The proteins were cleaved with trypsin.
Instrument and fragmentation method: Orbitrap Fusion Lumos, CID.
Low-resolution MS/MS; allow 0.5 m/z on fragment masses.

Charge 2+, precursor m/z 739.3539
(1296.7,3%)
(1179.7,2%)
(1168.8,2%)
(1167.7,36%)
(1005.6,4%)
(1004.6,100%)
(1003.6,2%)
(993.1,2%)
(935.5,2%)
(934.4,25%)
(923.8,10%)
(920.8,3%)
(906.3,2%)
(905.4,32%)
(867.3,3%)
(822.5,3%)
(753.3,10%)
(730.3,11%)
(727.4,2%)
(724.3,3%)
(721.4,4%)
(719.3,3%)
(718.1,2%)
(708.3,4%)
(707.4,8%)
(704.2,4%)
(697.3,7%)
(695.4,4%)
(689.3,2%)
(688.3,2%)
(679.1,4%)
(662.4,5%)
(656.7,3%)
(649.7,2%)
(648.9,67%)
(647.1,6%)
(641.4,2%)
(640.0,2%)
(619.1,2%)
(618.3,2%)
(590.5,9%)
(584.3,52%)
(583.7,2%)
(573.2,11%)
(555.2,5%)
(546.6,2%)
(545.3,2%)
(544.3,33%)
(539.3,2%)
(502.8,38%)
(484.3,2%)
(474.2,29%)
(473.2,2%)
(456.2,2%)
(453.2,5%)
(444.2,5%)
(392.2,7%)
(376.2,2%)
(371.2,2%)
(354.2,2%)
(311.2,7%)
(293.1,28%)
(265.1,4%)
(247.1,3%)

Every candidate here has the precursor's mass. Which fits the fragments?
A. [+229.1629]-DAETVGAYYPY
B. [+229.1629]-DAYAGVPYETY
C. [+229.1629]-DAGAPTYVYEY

The answer is C, [+229.1629]-DAGAPTYVYEY.

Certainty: 0.99
Peak assignments: y2-H2O+ 293.1, y2+ 311.2, b3+ 473.2, y3+ 474.2, b4+ 544.3, b4+ iso1 545.3, y4-H2O+ 555.2, y4+ 573.2, b5+ 641.4, p-H2O++ 730.3, b7+ 905.4, b7+ iso1 906.3, y7+ 934.4, y7+ iso1 935.5, b8+ 1004.6, b8+ iso1 1005.6, b9+ 1167.7, b9+ iso1 1168.8, b10+ 1296.7